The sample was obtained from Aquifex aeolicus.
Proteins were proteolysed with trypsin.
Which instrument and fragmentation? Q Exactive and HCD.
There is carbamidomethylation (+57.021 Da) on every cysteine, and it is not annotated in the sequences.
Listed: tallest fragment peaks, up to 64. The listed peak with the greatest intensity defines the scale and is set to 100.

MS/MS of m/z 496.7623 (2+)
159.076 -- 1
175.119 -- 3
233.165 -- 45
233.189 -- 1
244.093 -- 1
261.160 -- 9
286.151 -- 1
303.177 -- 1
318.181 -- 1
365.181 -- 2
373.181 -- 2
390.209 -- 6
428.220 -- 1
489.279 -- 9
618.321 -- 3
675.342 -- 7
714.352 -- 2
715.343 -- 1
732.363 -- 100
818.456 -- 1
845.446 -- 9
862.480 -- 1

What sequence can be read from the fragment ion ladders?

A precursor at m/z 496.7623 with charge 2+ means a neutral mass of 991.510 Da.

y ladder as read from the C-terminus, with water plus a proton (19.018) as the base:
y1 175.119: +156.101 = R
y? 303.177: +128.058 = a gap consistent with Q, or A + G
y? 390.209: +87.032 = S
y? 489.279: +99.070 = V
y? 618.321: +129.042 = E
y? 675.342: +57.021 = G
y? 732.363: +57.021 = G
y? 845.446: +113.083 = L/I
Subtract the last y ion from the whole peptide (MH+): 147.07 = F

Here is the b series, read from the N-terminus and starting from a proton (1.007):
b2 261.160: +260.153 = a gap consistent with F + L/I
b3 318.181: +57.021 = G

Combined: FLGGEVS(128.058 Da)R. These steps give only the mass of each gap. L is written for L/I.

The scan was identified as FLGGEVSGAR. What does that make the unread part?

128.058 Da is GA, whose residues add up to 128.059.
Its calculated mass is 991.509 Da, and the precursor gives 991.510.

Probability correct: 99%
What each peak is:
732.363 → y8
233.165 → a2
845.446 → y9
489.279 → y5
261.160 → b2
675.342 → y7
390.209 → y4
618.321 → y6
175.119 → y1
714.352 → y8-H2O
373.181 → y4-NH3
715.343 → y8-NH3
244.093 → internal GGE
318.181 → b3
303.177 → y3
286.151 → y3-NH3